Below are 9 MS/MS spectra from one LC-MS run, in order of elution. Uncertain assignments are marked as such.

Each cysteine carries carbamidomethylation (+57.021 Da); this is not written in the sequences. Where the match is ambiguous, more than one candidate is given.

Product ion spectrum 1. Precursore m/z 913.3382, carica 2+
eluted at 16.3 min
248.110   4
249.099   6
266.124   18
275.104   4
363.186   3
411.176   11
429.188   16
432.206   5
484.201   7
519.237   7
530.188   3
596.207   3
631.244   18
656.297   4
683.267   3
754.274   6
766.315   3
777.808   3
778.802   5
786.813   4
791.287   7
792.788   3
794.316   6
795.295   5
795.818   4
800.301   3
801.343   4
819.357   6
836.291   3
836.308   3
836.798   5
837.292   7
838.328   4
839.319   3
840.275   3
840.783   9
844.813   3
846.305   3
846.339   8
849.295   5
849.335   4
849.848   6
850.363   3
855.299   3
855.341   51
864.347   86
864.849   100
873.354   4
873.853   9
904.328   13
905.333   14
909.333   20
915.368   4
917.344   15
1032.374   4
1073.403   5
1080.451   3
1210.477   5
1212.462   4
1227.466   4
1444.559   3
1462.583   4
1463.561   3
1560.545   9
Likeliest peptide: HQYSDYDYHSS(+79.97)SEK, 90% or HQYSDYDYHS(+79.97)SSEK, 5%
The peaks do not settle the modification site.
Theoretical neutral mass: 1824.6628 Da | Share of listed intensity explained: 66% | From protein: Tight junction protein 2 (TJP2, Q9UDY2) | Organism: Homo sapiens
Fragment assignments under the best match: 248.110 (b2-H2O), 249.099 (b2-NH3), 266.124 (b2), 363.186 (y3), 411.176 (b3-H2O), 429.188 (b3), 432.206 (y4-H3PO4), 519.237 (y5-H3PO4), 530.188 (y4), 631.244 (b5), 656.297 (y6-H3PO4), 683.267 (b11-H3PO4^2), 754.274 (y6), 766.315 (a6), 791.287 (b13-H3PO4^2), 794.316 (b6), 795.818 (y13-H3PO4^2), 819.357 (y7-H3PO4), 836.291 (y13-NH3^2), 836.798 (y13-NH3^2+i), 840.275 (b13^2), 844.813 (y13^2), 864.347 (precursor-H3PO4^2), 864.849 (precursor-H3PO4^2+i), 904.328 (precursor-H2O^2), 909.333 (b7), 917.344 (y7), 1032.374 (y8), 1212.462 (y10-H3PO4), 1462.583 (y12-H3PO4), 1560.545 (y12)

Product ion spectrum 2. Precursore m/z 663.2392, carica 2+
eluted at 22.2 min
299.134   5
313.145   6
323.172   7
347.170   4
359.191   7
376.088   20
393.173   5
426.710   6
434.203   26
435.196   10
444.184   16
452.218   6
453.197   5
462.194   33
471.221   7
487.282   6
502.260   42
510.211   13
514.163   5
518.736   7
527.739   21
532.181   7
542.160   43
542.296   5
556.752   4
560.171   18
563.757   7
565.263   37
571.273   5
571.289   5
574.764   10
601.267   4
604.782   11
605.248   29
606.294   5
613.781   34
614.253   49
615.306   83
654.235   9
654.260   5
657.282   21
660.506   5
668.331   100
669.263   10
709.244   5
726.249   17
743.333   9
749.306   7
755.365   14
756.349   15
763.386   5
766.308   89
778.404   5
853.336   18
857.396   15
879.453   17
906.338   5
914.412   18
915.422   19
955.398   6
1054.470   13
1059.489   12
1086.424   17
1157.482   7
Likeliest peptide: (-17.03)-QPS(+79.97)PSPS(+79.97)PTER, 99%
Theoretical neutral mass: 1324.4738 Da | Share of listed intensity explained: 45% | From protein: Protein PML (PML, P29590) | Organism: Homo sapiens
Fragment assignments: 376.088 (b3), 426.710 (y8-H3PO4^2), 462.194 (b5-H3PO4), 502.260 (y4), 510.211 (y9-H3PO4^2), 542.160 (b5-H2O), 560.171 (b5), 571.273 (y5-H3PO4), 614.253 (precursor-H3PO4^2), 654.235 (precursor-H2O^2), 668.331 (y6-H3PO4), 669.263 (y5), 726.249 (b7-H3PO4), 755.365 (y7-H3PO4), 766.308 (y6), 853.336 (y7)

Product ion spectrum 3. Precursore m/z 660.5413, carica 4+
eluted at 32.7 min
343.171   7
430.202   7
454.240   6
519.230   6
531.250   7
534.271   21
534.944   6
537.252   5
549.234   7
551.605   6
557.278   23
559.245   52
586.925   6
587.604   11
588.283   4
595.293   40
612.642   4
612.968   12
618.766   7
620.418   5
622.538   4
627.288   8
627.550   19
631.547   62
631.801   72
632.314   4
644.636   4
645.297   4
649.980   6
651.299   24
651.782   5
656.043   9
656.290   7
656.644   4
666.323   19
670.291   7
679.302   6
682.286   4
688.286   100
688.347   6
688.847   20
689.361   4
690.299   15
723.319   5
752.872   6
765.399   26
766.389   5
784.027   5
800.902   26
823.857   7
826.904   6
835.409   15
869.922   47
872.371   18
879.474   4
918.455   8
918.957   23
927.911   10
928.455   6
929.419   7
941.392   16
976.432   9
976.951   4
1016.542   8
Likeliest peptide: RGESEEPSS(+79.97)PQSLCHLVAPGHER, 98%
Theoretical neutral mass: 2638.1595 Da | Share of listed intensity explained: 47% | From protein: Nesprin-2 (SYNE2, Q8WXH0) | Organism: Homo sapiens
Fragment assignments: 343.171 (b3), 430.202 (b4), 531.250 (a5), 534.271 (y14^3), 559.245 (b5), 588.283 (y10^2), 595.293 (y5), 651.299 (y17^3), 656.043 (precursor-H2O^4), 656.290 (precursor-NH3^4), 666.323 (y6), 682.286 (b18^3), 688.286 (b6), 688.347 (y12^2), 723.319 (int PQSLCH), 765.399 (y7), 800.902 (y14^2), 835.409 (y15-H3PO4^2), 872.371 (b8), 927.911 (y16^2), 941.392 (b9-H3PO4), 976.432 (y17^2)

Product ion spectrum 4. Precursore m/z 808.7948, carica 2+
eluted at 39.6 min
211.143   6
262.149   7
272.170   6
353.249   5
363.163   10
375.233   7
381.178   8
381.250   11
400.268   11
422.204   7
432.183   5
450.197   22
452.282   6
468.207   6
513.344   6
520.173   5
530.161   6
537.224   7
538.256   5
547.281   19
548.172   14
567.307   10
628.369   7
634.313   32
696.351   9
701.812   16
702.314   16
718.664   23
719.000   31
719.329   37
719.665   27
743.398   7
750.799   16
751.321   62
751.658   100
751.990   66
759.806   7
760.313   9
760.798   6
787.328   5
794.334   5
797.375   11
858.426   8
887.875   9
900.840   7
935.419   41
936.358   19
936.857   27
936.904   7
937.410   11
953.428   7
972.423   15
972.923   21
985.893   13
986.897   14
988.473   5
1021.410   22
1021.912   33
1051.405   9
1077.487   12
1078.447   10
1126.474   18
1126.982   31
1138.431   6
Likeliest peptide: (-17.03)-QLSS(+79.97)SS(+79.97)SYSGDISR, 25% or (-17.03)-QLSS(+79.97)SSS(+79.97)YSGDISR, 20% or (-17.03)-QLS(+79.97)SSS(+79.97)SYSGDISR, 20% or (-17.03)-QLS(+79.97)SSSS(+79.97)YSGDISR, 20%
The peaks do not settle the modification site.
From protein: Multidrug resistance-associated protein 1 (ABCC1, P33527) | Organism: Homo sapiens
Fragment assignments under the best match: 262.149 (y2), 375.233 (y3), 381.178 (b4-H3PO4), 468.207 (b5-H3PO4), 547.281 (y5), 548.172 (b5-H2O), 634.313 (y6), 759.806 (precursor-H3PO4^2), 760.313 (precursor-H3PO4^2+i), 797.375 (y7), 953.428 (y9-H3PO4), 1051.405 (y9), 1138.431 (y10)

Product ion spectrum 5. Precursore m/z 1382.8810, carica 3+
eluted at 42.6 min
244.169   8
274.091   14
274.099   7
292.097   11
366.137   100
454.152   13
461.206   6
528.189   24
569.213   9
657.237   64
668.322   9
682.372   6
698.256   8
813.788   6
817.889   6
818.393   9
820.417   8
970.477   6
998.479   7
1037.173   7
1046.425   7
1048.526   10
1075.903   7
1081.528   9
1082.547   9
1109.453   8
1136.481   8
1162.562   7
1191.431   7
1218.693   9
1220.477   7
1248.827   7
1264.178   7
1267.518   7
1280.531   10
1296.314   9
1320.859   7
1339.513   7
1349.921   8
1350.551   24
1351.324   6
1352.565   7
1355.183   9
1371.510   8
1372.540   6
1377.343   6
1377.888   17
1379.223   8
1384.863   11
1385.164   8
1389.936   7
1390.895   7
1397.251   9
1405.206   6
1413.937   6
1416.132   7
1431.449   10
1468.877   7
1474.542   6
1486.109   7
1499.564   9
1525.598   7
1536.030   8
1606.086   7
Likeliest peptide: YVES(+79.97)DDEKPLDDETVNEDASNENS(+79.97)ENDITM(+15.99)QSLPK, 20% or YVES(+79.97)DDEKPLDDETVNEDAS(+79.97)NENSENDITM(+15.99)QSLPK, 15% or YVES(+79.97)DDEKPLDDET(+79.97)VNEDASNENSENDITM(+15.99)QSLPK, 10% or YVESDDEKPLDDETVNEDAS(+79.97)NENS(+79.97)ENDITM(+15.99)QSLPK, 5%
The peaks do not settle the modification site.
Fragment assignments under the best match: 244.169 (y2), 461.206 (b4-H3PO4), 820.417 (y7), 1048.526 (y9), 1109.453 (y19^2), 1162.562 (y10), 1371.510 (b11)

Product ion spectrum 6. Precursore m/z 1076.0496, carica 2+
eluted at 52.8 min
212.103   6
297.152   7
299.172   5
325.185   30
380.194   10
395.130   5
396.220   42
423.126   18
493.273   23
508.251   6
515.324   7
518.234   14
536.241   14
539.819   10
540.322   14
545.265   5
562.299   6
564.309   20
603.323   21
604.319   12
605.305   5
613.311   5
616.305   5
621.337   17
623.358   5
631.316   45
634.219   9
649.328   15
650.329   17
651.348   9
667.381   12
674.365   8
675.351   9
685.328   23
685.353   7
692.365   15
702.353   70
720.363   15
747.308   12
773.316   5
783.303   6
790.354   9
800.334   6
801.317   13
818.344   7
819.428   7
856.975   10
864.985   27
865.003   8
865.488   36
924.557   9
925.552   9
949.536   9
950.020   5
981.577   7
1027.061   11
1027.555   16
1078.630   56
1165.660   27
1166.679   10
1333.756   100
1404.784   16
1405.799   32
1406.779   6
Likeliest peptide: SS(+79.97)PAPNLAPASPGPAQLQLVR, 50% or S(+79.97)SPAPNLAPASPGPAQLQLVR, 40%
The peaks do not settle the modification site.
From protein: KN motif and ankyrin repeat domain-containing protein 3 (KANK3, Q6NY19) | Organism: Homo sapiens
Fragment assignments under the best match: 297.152 (int PAQ), 299.172 (int NLA), 325.185 (int PNL), 395.130 (a4), 396.220 (int APNL), 423.126 (b4), 493.273 (int PAPNL), 515.324 (y4), 536.241 (b6-H3PO4), 539.819 (y10^2), 564.309 (int PAPNLA), 634.219 (b6), 649.328 (b7-H3PO4), 667.381 (y13^2), 720.363 (b8-H3PO4), 747.308 (b7), 800.334 (b8-H2O), 801.317 (b8-NH3), 818.344 (b8), 864.985 (y17^2), 865.488 (y17^2+i), 924.557 (y8), 981.577 (y9), 1027.061 (precursor-H3PO4^2), 1027.555 (precursor-H3PO4^2+i), 1078.630 (y10), 1165.660 (y11), 1333.756 (y13), 1404.784 (y14)

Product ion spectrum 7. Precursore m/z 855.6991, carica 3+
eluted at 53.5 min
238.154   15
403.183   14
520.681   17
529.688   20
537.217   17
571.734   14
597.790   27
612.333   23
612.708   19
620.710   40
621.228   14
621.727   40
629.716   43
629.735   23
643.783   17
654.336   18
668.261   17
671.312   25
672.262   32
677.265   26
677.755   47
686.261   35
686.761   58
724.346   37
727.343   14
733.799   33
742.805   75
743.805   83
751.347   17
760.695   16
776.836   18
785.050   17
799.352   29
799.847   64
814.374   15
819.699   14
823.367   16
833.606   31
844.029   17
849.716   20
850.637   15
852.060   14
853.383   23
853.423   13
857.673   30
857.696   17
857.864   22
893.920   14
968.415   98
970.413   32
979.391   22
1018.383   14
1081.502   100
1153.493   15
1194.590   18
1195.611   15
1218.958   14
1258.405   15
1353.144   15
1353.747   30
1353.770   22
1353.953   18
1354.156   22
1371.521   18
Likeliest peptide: SSRPSMDS(+79.97)EGGSLLLDEDSEVFK, 30% or S(+79.97)SRPSMDSEGGSLLLDEDSEVFK, 25% or SSRPS(+79.97)MDSEGGSLLLDEDSEVFK, 20% or SS(+79.97)RPSMDSEGGSLLLDEDSEVFK, 15%
The peaks do not settle the modification site.
From protein: PDZ and LIM domain protein 2 (PDLIM2, Q96JY6) | Organism: Homo sapiens
Fragment assignments under the best match: 520.681 (b9-NH3^2), 537.217 (b11-H3PO4^2), 597.790 (y10^2), 620.710 (b12-H2O^2), 629.716 (b12^2), 654.336 (y11^2), 677.265 (b13-H2O^2), 677.755 (b13-NH3^2), 686.261 (b13^2), 686.761 (b13^2+i), 724.346 (y6), 733.799 (b14-H2O^2), 742.805 (b14^2), 799.352 (b15^2), 849.716 (precursor-H2O^3), 853.383 (y7), 968.415 (y8), 1081.502 (y9), 1194.590 (y10), 1371.521 (b13)

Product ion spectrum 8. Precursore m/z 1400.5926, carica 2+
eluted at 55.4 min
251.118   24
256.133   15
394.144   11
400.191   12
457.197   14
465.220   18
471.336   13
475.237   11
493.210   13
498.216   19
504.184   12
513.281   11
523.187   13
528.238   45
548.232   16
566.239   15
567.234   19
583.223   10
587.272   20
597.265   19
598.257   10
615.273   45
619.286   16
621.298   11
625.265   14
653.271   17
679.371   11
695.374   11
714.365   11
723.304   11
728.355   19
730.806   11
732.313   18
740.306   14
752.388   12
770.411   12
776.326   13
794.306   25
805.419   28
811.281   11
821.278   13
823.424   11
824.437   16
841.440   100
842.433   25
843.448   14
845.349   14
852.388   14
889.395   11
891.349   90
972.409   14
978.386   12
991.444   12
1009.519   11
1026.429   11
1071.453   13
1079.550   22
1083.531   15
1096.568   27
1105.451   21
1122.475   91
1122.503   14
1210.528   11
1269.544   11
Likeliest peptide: LLSPAGSSGAPASPACSS(+79.97)PPSSEFMDVN, 50% or LLSPAGSSGAPASPACS(+79.97)SPPSSEFMDVN, 10%
The peaks do not settle the modification site.
Fragment assignments under the best match: 394.144 (int FMD), 493.210 (int FMDV), 498.216 (int PPSSE), 523.187 (int EFMD), 548.232 (int PSSEF), 625.265 (y5), 695.374 (b8-H2O), 752.388 (b9-H2O), 770.411 (b9), 823.424 (b10-H2O), 841.440 (b10), 1009.519 (b12), 1096.568 (b13), 1105.451 (y10-NH3), 1122.475 (y10)

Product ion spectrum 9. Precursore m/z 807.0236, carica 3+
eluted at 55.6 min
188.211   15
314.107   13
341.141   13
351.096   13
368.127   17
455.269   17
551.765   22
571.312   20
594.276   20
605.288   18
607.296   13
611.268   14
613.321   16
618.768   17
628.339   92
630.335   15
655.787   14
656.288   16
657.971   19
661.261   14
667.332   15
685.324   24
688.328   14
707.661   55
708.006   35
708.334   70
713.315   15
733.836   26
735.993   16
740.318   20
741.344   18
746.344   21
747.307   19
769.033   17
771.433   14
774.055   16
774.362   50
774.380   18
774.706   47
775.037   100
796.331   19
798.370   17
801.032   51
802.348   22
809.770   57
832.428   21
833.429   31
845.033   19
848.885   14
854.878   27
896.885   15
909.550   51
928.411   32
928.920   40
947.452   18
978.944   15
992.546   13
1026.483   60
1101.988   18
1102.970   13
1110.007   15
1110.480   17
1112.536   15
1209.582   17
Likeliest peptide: SLS(+79.97)PVFNHTM(+15.99)VYDGFGPADLR, 45% or S(+79.97)LSPVFNHTM(+15.99)VYDGFGPADLR, 45%
The peaks do not settle the modification site.
From protein: Synaptotagmin-like protein 1 (SYTL1, Q8IYJ3) | Organism: Homo sapiens
Fragment assignments under the best match: 341.141 (int GPAD), 368.127 (b3), 571.312 (y5), 605.288 (y11^2), 613.321 (b6-H3PO4), 628.339 (y6), 740.318 (y19^3), 774.380 (precursor-H3PO4^3), 801.032 (precursor-H2O^3), 832.428 (y8), 854.878 (y15^2), 928.411 (y16^2), 928.920 (y16^2+i), 947.452 (y9), 1026.483 (y18^2), 1110.007 (y19^2), 1112.536 (b10-H3PO4), 1209.582 (y11)

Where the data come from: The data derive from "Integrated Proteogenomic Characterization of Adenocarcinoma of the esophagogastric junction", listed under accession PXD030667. This one is from Homo sapiens. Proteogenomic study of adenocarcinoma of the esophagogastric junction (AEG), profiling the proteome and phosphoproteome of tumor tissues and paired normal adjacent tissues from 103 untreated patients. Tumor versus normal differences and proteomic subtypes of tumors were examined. Protease: trypsin. Instrument = autoflex.